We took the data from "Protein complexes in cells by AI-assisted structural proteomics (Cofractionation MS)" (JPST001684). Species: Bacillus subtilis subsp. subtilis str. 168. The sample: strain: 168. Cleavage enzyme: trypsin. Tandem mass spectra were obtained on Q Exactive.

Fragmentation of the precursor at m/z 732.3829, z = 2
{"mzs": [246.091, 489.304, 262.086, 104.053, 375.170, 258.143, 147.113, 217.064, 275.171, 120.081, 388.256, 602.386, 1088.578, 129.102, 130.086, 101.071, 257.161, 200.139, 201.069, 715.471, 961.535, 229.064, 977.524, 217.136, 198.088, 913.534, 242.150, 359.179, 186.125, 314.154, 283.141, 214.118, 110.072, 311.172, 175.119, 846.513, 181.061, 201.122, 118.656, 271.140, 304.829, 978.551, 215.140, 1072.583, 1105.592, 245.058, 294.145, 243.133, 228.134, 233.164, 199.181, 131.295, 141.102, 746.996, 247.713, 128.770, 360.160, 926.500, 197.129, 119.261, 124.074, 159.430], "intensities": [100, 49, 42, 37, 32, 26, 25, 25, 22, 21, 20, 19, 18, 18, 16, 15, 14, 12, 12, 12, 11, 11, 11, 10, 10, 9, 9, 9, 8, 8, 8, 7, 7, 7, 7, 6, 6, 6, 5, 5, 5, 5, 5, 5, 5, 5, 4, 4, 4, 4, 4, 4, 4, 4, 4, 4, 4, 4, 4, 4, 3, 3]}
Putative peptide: M[+15.9949]NIQDMILTLQK, 0.75 / MNIQDM[+15.9949]ILTLQK, 0.25
From protein: Glycine--tRNA ligase alpha subunit (glyQ, P54380) | Protein positions: 1-12 | Taxon: Bacillus subtilis
Peak assignments (best match): 101.071: imm Q, 104.053: imm M, 129.102: y1-H2O, 130.086: y1-NH3, 147.113: y1, 197.129: int(LT-H2O), 198.088: b2-CH4SO, 200.139: int(NI-CO), 215.140: int(LT), 228.134: int(NI), 242.150: int(IQ), 245.058: b2-NH3, 257.161: y2-H2O, 258.143: y2-NH3, 262.086: b2, 275.171: y2, 311.172: b3-CH4SO, 360.160: int(DMI), 375.170: b3, 388.256: y3, 489.304: y4, 602.386: y5, 715.471: y6, 846.513: y7, 961.535: y8